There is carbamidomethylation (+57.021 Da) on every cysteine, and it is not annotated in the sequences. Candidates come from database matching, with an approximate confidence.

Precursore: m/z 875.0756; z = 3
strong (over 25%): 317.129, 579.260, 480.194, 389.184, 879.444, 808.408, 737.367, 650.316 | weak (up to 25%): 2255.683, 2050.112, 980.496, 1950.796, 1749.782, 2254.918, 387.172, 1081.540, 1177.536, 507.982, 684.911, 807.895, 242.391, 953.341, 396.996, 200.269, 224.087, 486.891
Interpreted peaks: 737.367 (y7), 808.408 (y8), 879.444 (y9), 980.496 (y10), 1081.540 (y11), 317.129 (b2), 480.194 (b3), 579.260 (b4)
Possible peptides:
#1 [+43.0058]-LCYVALDFEQEMTTAASSSSLEK [0.40]

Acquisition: Source organism: Nematostella vectensis. Recorded for this sample: material: whole polyps (3 females pooled); strain: North Carolina population; treatment: control (20 °C, normal conditions). Cleavage enzyme: trypsin. The spectra come from Q Exactive, and fragmentation was by HCD.